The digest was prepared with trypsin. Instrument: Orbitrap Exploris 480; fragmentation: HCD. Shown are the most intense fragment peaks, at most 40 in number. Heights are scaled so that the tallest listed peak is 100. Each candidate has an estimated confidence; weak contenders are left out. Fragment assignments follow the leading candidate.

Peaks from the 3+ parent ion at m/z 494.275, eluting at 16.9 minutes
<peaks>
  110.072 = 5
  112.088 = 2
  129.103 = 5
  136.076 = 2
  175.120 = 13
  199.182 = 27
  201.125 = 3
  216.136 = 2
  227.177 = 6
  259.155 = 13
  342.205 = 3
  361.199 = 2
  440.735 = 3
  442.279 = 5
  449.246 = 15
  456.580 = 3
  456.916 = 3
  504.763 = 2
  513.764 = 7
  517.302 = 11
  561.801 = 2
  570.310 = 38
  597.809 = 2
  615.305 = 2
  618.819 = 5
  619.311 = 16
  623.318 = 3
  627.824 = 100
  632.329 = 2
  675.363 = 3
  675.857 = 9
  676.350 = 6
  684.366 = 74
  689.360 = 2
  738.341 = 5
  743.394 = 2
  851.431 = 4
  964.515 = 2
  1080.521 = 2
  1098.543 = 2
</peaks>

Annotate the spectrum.
y1 175.12; y3 517.30; y3++ 259.16; y4 632.33; y6++ 449.25; y7++ 513.76; y8++ 570.31; y9++ 627.82; y10++ 684.37; y10+++ 456.58; b2 227.18; b3 342.21; b6++ 361.20; b8 964.52; y4-NH3 615.31; y5-NH3 743.39; y6-NH3++ 440.74; y7-H2O++ 504.76; y8-NH3++ 561.80; y9-H2O++ 618.82; y9-NH3++ 619.31; y10-H2O++ 675.36; y10-NH3++ 675.86; a2 199.18; imm(H) 110.07; imm(R-NH3) 112.09; y10+++ isotope 456.92

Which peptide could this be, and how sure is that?
ILDLEHKDWRR (0.99)